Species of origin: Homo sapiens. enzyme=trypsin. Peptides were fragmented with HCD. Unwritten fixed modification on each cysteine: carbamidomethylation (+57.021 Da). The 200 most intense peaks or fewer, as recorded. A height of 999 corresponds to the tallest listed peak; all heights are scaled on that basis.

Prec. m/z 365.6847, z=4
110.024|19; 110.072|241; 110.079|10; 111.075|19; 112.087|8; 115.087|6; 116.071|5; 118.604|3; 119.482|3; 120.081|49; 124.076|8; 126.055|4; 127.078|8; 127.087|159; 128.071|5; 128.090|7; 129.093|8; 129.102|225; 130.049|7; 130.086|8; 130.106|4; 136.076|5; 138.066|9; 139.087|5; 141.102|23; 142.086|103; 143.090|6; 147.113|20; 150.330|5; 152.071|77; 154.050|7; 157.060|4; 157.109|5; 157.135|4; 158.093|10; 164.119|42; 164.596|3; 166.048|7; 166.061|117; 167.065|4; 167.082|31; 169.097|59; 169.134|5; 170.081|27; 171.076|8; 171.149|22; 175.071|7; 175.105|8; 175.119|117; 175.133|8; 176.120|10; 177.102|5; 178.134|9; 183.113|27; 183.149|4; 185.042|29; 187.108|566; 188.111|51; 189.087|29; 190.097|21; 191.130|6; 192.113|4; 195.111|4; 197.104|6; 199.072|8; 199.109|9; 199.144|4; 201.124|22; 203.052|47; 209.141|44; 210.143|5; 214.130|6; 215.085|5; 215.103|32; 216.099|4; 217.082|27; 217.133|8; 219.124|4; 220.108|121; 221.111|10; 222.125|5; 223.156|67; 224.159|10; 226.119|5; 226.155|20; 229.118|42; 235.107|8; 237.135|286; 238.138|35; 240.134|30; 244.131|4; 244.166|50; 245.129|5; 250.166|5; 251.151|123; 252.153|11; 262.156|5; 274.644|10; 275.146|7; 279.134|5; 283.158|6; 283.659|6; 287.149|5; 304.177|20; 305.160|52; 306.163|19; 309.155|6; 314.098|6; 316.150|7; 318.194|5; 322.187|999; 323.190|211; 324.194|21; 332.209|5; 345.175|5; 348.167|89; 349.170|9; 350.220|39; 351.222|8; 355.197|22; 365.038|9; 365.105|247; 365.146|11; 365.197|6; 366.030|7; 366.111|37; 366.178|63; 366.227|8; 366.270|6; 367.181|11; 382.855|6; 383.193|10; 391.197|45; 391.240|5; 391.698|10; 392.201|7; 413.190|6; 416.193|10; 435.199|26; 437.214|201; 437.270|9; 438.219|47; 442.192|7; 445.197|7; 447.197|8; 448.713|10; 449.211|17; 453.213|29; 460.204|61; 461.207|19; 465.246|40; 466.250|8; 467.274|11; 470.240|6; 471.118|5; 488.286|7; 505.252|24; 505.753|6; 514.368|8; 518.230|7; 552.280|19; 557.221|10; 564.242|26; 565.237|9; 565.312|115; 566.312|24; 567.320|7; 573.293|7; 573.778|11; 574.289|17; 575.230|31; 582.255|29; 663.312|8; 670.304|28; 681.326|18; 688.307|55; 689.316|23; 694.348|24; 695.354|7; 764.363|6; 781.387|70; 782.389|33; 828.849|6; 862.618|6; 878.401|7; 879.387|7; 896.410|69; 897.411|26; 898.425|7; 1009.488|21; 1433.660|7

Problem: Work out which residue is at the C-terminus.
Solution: Arginine (R)

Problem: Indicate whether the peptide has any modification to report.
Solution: Negative.

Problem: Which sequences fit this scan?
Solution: {"DVVHLDSEKDFR": "99%"}

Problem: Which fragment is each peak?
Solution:
110.072: immonium H
111.075: immonium H iso1
112.087: immonium R-NH3
120.081: immonium F
157.109: y1-H2O
158.093: y1-NH3
171.149: int VV-CO
175.119: y1
187.108: a2
188.111: a2 iso1
189.087: int SE-CO
199.072: int SE-H2O
199.144: int VV
201.124: int LD-CO
209.141: int VH-CO
210.143: int VH-CO iso1
215.103: b2
217.082: int SE
223.156: int HL-CO
224.159: int HL-CO iso1
226.119: b4++
229.118: int LD
237.135: int VH
238.138: int VH iso1
244.131: int KD
251.151: int HL
252.153: int HL iso1
274.644: y4-NH3++
275.146: y4-NH3++ iso1
283.158: y4++
304.177: y2-H2O
305.160: y2-NH3
306.163: y2-NH3 iso1
316.150: int LDS
322.187: y2
323.190: y2 iso1
324.194: y2 iso2
345.175: int SEK
350.220: int VHL
351.222: int VHL iso1
366.178: int HLD
367.181: int HLD iso1
382.855: y9+++
391.197: y6++
391.698: y6++ iso1
392.201: y6++ iso2
437.214: y3
438.219: y3 iso1
445.197: int LDSE
448.713: y7++
453.213: int HLDS
460.204: int DSEK
461.207: int DSEK iso1
465.246: int VHLD
466.250: int VHLD iso1
505.252: y8++
505.753: y8++ iso1
565.312: y4
566.312: y4 iso1
567.320: y4 iso2
573.778: y9++
694.348: y5
695.354: y5 iso1
764.363: y6-NH3
781.387: y6
782.389: y6 iso1
878.401: y7-H2O
879.387: y7-NH3
896.410: y7
897.411: y7 iso1
1009.488: y8